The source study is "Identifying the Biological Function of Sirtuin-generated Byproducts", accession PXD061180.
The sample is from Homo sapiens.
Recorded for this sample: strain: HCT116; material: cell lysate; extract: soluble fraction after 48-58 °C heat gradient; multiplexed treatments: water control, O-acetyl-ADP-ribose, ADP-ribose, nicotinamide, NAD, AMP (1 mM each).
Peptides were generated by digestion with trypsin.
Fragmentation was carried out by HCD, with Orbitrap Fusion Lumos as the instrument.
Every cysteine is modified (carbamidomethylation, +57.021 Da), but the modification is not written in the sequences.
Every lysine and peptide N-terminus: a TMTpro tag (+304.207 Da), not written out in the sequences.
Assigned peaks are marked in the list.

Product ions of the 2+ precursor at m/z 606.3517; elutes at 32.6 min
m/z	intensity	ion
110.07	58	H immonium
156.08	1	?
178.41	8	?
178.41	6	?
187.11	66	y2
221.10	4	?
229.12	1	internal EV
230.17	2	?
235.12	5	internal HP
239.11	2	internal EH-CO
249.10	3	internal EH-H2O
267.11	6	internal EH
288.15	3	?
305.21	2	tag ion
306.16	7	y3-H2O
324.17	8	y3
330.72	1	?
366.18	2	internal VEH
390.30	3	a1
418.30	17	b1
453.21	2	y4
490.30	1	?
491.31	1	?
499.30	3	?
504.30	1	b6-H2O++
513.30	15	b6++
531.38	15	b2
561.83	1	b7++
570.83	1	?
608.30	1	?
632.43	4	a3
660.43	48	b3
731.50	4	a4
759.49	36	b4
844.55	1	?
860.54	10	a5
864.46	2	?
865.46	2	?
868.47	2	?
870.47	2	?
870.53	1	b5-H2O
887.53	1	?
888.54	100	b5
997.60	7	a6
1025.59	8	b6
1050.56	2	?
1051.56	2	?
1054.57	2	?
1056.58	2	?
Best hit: LLEVEHPA
Conf.: very strong
Alternatives: -
Mods: only the fixed ones; Elemental formula: C49[13C]7H91N11[15N]2O16; Theoretical neutral mass: 1210.6882 Da; Precursor error: +0.5 ppm; Intensity explained: 89%; Source protein: T-complex protein 1 subunit alpha (TCP1, P17987); Precursor neutral mass: 1210.689 Da; Peptide ends: one end was not made by the enzyme